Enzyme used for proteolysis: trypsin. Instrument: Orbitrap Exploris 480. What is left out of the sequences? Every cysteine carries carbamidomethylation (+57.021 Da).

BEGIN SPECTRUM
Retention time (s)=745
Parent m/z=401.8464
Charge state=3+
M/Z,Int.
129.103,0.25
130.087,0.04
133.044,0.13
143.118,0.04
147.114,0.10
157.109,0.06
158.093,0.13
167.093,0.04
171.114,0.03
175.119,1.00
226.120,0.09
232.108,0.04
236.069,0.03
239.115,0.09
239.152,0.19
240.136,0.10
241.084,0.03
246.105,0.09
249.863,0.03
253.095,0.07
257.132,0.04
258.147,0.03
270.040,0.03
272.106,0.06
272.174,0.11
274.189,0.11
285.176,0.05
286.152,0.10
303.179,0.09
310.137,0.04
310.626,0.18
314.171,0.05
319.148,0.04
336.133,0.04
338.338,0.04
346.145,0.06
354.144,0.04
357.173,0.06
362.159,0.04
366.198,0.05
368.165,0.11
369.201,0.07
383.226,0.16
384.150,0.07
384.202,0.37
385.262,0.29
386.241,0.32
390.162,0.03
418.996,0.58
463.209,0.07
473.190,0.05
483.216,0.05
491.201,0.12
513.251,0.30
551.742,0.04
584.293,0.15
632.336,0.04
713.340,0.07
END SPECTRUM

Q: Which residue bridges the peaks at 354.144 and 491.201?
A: It works out to 137.057, which fits histidine (H) (residue mass 137.059).

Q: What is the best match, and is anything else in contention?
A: {"THDHEAGSGHR": "99%"}

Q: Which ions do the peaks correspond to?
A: y1-H2O (157.109), y1-NH3 (158.093), y1 (175.119), b2 (239.115), b4(2+) (246.105), y5(2+) (257.132), b5(2+) (310.626), b3-H2O (336.133), b6(2+) (346.145), b3 (354.144), y7(2+) (357.173), y10(3+) (368.165), y3 (369.201), a4 (463.209), b4-H2O (473.190), y9(2+) (483.216), b4 (491.201), y5 (513.251), y10(2+) (551.742), y6 (584.293), y7 (713.340)